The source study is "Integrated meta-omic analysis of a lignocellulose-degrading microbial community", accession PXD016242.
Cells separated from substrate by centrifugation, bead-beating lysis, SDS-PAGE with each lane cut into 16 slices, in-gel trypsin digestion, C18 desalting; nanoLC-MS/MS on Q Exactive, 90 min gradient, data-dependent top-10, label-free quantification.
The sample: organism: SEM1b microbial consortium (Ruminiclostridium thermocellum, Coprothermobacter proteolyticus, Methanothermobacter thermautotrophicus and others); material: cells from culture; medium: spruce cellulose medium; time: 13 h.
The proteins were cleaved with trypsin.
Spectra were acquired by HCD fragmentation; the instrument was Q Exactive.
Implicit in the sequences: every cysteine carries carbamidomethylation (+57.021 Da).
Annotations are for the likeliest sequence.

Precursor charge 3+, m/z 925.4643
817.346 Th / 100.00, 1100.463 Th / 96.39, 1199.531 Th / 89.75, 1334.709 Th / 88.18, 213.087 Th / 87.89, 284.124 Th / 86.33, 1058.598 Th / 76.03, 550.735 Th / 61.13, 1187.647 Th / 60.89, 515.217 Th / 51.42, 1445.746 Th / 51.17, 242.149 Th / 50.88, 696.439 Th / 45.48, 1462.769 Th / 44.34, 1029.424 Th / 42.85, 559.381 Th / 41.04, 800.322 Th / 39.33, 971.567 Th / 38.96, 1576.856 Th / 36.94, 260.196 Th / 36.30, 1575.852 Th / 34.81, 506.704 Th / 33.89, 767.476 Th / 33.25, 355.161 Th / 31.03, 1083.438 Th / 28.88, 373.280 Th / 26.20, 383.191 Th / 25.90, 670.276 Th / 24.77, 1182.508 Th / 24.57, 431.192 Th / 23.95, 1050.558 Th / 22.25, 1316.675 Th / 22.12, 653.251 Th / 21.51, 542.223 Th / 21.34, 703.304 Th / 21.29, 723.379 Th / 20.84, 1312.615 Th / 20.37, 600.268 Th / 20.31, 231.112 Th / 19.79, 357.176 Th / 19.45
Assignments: 213.087 is int PD, 242.149 is int IQ, 260.196 is y2, 284.124 is int PDA, 373.280 is y3, 383.191 is int PDAV, 431.192 is b4, 559.381 is y5, 696.439 is y6, 703.304 is b7, 723.379 is y13-NH3 2+, 767.476 is y7, 800.322 is b8-NH3, 817.346 is b8, 971.567 is y9, 1029.424 is b10, 1058.598 is y10, 1083.438 is b11-NH3, 1100.463 is b11, 1182.508 is b12-NH3, 1187.647 is y11, 1199.531 is b12, 1312.615 is b13, 1334.709 is y12, 1445.746 is y13-NH3, 1462.769 is y13, 1575.852 is y14, 1576.856 is y14 isotope
Assignment: PFGEASNNPDAVIQFESGFAHSVLLK
Chance of being right: 75%
Other contenders: something unlisted (25%)
Precursor neutral mass: 2773.371 Da